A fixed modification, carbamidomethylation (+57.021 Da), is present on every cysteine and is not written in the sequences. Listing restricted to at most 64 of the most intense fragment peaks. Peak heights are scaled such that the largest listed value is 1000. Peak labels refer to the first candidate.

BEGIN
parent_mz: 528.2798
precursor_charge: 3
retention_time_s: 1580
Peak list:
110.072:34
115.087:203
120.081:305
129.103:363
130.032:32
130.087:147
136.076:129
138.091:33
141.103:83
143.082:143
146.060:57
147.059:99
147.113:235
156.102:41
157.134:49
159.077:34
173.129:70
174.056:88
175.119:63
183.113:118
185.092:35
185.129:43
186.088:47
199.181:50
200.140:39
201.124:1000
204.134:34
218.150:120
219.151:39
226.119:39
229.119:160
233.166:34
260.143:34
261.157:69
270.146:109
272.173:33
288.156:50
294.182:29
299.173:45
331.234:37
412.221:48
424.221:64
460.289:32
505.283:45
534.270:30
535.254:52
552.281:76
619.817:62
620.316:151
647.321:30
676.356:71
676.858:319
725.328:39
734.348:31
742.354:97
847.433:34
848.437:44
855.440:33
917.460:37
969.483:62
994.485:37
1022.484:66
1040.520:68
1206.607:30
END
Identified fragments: 129.10 y1-H2O, 147.11 y1, 115.09 a2, 130.09 y1-NH3, 143.08 b2, 136.08 immonium Y, 270.15 internal-SSL-H2O, 742.35 y5, 552.28 y4, 261.16 y2, 1040.52 y8, 424.22 y3, 969.48 y7, 535.25 y4-NH3, 288.16 internal-SSL, 412.22 b5-H2O, 299.17 internal-LAN, 725.33 y5-NH3, 855.44 y6, 534.27 y4-H2O
Peptide: AASSLLANLW(kyn)QYNK 0.90
Modified residues: oxidation to kynurenine on W10
Molecular formula: C71H111N19O22
Explained intensity: 35%
Backbone bonds with an ion: 9 of 13
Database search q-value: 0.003
Protein: Plakophilin-3 (PKP3, Q9Y446)
Location: 766-779
Precursor neutral mass: 1581.818 Da

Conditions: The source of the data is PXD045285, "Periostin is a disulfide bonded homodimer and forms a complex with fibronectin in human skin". Species of origin: Homo sapiens. enzyme=trypsin. Instrument = Orbitrap Eclipse; fragmentation = HCD.